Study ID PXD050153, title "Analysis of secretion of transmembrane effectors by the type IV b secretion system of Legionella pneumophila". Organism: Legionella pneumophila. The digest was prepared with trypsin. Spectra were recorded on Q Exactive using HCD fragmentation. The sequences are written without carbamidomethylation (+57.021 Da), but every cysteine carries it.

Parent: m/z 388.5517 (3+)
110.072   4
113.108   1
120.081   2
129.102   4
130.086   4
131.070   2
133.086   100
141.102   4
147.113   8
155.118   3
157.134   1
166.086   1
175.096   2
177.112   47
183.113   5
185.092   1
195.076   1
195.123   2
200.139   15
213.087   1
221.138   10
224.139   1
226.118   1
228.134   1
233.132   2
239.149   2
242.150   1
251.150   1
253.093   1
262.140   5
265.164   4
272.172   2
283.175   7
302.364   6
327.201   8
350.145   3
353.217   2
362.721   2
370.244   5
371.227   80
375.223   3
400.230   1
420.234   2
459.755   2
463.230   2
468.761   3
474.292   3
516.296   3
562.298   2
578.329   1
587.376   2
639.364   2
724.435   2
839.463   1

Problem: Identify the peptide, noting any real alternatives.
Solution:
#1 NLPDHIVIDK (99%)

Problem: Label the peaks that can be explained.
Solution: a2 at 200.139 | y1 at 147.113 | y2 at 262.140 | y1-NH3 at 130.086 | y1-H2O at 129.102 | Imm-H at 110.072 | y4 at 474.292 | y8^2+ at 468.761 | y9-H2O^2+ at 516.296 | y3 at 375.223 | y6 at 724.435 | y5 at 587.376 | y7^2+ at 420.234 | y6^2+ at 362.721 | y8-H2O^2+ at 459.755 | b2 at 228.134 | y7 at 839.463